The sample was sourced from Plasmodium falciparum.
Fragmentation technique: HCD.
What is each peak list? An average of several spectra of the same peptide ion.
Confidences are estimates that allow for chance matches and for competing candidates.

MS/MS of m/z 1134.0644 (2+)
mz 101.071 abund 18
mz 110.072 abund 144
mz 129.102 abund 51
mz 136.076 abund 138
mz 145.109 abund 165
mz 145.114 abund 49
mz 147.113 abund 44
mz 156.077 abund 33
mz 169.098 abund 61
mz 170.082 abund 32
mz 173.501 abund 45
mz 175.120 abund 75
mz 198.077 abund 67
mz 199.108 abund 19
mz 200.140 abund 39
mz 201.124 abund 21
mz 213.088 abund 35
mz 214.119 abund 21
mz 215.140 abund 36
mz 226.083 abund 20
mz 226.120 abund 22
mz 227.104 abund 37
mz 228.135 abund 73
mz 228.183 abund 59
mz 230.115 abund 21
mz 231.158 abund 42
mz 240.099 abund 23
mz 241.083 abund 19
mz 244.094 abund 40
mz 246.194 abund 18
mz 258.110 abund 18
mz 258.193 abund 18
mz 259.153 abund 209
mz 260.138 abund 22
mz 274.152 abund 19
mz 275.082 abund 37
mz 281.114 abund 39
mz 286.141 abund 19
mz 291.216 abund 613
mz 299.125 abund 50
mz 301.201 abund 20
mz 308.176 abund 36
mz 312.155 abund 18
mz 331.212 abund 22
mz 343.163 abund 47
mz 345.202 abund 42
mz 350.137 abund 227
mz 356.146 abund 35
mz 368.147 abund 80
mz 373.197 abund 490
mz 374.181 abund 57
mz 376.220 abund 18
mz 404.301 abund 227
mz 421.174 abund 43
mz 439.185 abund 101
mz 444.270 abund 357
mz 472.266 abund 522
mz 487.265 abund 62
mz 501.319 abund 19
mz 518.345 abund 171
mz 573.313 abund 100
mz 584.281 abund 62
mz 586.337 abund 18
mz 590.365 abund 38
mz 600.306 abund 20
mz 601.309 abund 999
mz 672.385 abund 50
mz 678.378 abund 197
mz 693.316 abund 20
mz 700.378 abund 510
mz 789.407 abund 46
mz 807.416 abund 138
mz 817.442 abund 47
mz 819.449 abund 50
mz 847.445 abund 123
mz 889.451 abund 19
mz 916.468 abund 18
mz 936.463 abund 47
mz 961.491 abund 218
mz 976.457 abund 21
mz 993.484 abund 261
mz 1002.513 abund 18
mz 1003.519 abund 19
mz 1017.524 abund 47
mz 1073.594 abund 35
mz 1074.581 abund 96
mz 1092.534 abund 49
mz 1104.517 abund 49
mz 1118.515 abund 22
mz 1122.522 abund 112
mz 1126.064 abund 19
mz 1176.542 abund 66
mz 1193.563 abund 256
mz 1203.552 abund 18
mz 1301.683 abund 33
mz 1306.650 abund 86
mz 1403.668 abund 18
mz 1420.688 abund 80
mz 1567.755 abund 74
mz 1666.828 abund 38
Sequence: (itraq4)-NNVEVFNIAEGEEC(cam)NLK(itraq4)
Assignment confidence: secure, 99%
Formula: C91[13C]6H155N25[15N]2O33S; Matched intensity: 74%; Bonds covered: 16 of 16; Order not shown by the fragments: none
Labelled peaks: 291.216 is y1+, 404.301 is y2+, 518.345 is y3+, 678.378 is y4+, 807.416 is y5+, 936.463 is y6+, 993.484 is y7+, 1122.522 is y8+, 1193.563 is y9+, 1306.650 is y10+, 1420.688 is y11+, 1567.755 is y12+, 1666.828 is y13+, 259.153 is b1+, 373.197 is b2+, 472.266 is b3+, 601.309 is b4+, 700.378 is b5+, 847.445 is b6+, 961.491 is b7+, 1074.581 is b8+, 501.319 is y3-NH3+, 789.407 is y5-H2O+, 976.457 is y7-NH3+, 1104.517 is y8-H2O+, 1176.542 is y9-NH3+, 1403.668 is y11-NH3+, 584.281 is b4-NH3+, 231.158 is a1+, 345.202 is a2+, 444.270 is a3+, 573.313 is a4+, 672.385 is a5+, 819.449 is a6+, 200.140 is int. NI-CO, 214.119 is int. NV, 228.135 is int. NI, 240.099 is int. AEG-H2O, 258.110 is int. AEG, 275.082 is int. C(cam)N, 343.163 is int. NVE, 145.109 is whole tag